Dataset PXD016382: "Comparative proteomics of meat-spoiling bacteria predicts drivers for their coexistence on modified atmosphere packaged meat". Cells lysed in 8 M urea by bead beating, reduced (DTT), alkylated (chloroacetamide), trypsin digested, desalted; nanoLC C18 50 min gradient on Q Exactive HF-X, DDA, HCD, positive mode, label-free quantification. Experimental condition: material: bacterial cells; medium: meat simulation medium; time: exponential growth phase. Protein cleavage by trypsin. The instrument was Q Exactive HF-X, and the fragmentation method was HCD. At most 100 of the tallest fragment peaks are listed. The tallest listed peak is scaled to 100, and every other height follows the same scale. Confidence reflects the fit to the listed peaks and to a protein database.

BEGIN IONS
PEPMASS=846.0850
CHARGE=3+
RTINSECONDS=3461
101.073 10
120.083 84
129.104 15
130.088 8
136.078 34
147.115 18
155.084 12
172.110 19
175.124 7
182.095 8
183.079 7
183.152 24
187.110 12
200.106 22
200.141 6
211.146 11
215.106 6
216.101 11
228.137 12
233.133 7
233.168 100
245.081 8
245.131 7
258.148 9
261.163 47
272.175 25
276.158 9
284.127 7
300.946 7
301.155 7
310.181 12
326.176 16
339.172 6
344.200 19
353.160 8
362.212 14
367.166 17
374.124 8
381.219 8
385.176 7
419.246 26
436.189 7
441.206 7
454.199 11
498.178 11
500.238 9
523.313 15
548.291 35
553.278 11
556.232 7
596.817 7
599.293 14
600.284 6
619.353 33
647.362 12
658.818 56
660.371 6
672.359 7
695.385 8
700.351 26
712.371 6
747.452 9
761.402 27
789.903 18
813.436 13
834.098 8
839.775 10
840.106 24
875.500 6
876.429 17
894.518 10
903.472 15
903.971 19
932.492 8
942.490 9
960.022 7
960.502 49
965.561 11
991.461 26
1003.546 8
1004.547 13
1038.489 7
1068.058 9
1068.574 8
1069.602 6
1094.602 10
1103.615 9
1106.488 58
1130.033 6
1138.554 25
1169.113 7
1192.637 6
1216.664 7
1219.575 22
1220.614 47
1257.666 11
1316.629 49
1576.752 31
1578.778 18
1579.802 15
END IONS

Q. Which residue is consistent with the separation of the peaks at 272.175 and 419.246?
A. For a gap of 147.071, the match is phenylalanine (F), with residue mass 147.068.

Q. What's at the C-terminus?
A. Arginine, R.

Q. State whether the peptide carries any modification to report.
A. No, there is none to report.

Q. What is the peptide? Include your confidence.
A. FLTVTNHFPYPLDDDNVEFPR
Probability: 0.99

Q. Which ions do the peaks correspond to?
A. 175.124 y1; 272.175 y2; 419.246 y3; 548.291 y4; 647.362 y5; 761.402 y6; 876.429 y7; 991.461 y8; 1106.488 y9; 1219.575 y10; 1316.629 y11; 658.818 y11(2+); 1576.752 y13; 1038.489 y17(2+); 1138.554 y19(2+); 261.163 b2; 362.212 b3; 813.436 b7; 960.502 b8; 1130.033 y19-17(2+); 344.200 b3-18; 942.490 b8-18; 233.168 a2; 183.152 internal PL-28; 211.146 internal PL; 216.101 internal TN; 245.131 internal FP; 326.176 internal PLD; 353.160 internal TNH; 441.206 internal PLDD; 556.232 internal PLDDD; 120.083 F immonium; 136.078 Y immonium
Probably co-isolated: QATTSQINIGTYYEAFKPFVEK (3+, m/z 845.77): 147.115 y1; 200.106 b2; 276.158 y2; 301.155 b3; 619.353 y5; 747.452 y6; 894.518 y7; 965.561 y8; 1094.602 y9; 1257.666 y10